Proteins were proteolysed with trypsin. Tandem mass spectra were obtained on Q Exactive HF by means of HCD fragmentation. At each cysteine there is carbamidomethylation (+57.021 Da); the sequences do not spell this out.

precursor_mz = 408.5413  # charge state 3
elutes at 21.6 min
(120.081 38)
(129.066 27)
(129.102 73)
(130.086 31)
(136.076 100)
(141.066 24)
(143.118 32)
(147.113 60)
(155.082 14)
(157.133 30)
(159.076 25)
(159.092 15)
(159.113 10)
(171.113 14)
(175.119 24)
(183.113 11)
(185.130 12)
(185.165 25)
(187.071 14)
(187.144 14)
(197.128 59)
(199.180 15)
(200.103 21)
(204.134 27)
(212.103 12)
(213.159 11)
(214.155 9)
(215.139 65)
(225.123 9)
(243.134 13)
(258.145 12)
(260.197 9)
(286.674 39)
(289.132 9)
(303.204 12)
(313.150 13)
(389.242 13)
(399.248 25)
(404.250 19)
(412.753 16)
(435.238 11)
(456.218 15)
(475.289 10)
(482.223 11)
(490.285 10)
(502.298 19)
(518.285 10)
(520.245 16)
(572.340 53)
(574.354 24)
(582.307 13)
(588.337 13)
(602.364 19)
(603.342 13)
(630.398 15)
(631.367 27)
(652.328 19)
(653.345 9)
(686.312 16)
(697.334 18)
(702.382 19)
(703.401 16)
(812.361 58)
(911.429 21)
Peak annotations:
imm(F): 120.081
y1-H2O: 129.102
y1-NH3: 130.086
y1: 147.113
a2: 157.133
b2: 185.130
int. AGA: 200.103
a3: 214.155
y3: 435.238
y7++: 456.218
y9++: 520.245
y4: 582.307
y5: 697.334
y6: 812.361
y7: 911.429
Candidates, best first:
1. IAGAVDDFCKK | firm, 99%
Mods: only the fixed ones; Molecular formula: C53H86N14O17S; Theoretical neutral mass: 1222.6016 Da; Cleavages seen: 7 of 10